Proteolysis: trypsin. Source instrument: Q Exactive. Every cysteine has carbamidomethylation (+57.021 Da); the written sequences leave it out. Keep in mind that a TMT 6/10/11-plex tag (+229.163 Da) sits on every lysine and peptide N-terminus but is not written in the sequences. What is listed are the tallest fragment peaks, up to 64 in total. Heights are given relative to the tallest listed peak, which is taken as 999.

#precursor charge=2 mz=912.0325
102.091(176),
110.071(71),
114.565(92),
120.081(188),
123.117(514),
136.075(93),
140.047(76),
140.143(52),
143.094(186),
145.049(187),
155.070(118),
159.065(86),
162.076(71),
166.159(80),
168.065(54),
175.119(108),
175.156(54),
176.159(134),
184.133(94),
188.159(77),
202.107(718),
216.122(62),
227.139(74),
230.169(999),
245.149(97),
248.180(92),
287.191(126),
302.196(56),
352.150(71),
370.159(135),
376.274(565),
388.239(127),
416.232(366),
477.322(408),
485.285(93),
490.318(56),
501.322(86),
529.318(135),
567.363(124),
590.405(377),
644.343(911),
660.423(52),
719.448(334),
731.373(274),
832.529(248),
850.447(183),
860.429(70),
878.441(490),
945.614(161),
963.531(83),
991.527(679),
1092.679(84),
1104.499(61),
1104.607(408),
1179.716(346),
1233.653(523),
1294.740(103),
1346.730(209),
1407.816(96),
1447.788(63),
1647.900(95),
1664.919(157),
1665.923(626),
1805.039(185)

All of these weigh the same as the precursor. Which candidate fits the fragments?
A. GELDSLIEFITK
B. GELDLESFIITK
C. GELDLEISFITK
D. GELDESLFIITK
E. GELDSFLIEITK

E, GELDSFLIEITK. Number of matched b and y ions: 15 for A, 13 for B, 13 for C, 14 for D and 21 for E.

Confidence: very high, 99%
Interpreted peaks: immonium F = 120.08, cleaved tag = 230.17, b1 = 287.19, y1 = 376.27, a2 = 388.24, b2 = 416.23, y2 = 477.32, a3 = 501.32, b3 = 529.32, y3 = 590.41, b4 = 644.34, y4 = 719.45, b5 = 731.37, y5 = 832.53, a6 = 850.45, b6-H2O = 860.43, b6 = 878.44, y6 = 945.61, a7 = 963.53, b7 = 991.53, y7 = 1092.68, b8 = 1104.61, y8 = 1179.72, b9 = 1233.65, y9 = 1294.74, b10 = 1346.73, y10 = 1407.82, b11 = 1447.79